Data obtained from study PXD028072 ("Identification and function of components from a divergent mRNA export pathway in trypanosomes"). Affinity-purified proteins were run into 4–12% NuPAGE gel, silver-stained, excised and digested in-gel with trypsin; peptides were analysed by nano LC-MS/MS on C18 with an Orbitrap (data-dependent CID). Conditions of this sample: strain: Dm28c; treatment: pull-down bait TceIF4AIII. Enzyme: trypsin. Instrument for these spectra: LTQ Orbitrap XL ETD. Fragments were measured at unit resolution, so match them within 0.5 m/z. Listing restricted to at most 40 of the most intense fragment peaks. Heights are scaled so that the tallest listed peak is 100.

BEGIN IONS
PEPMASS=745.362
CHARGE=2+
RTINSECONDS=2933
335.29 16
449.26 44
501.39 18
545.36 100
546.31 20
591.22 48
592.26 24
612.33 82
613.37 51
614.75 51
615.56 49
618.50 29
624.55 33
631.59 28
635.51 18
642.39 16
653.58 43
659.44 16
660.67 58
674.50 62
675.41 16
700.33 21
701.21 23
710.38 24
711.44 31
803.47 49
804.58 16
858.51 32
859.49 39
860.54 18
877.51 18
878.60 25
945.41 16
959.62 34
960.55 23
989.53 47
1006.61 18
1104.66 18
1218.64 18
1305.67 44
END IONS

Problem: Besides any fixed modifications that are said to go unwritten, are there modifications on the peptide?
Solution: No reportable modification.

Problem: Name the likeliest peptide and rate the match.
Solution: {"AISNDWEEPLSTK": "confident"}

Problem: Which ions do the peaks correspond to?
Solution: 335.29 (y_3+), 545.36 (y_5+), 674.50 (y_6+), 803.47 (y_7+), 989.53 (y_8+), 1104.66 (y_9+), 1218.64 (y_10+), 1305.67 (y_11+), 653.58 (y_11++), 501.39 (b_5+), 945.41 (b_8+), 546.31 (y_5+ 13C), 675.41 (y_6+ 13C), 804.58 (y_7+ 13C)

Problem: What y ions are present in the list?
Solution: y3, y5, y6, y7, y8, y9, y10 and y11.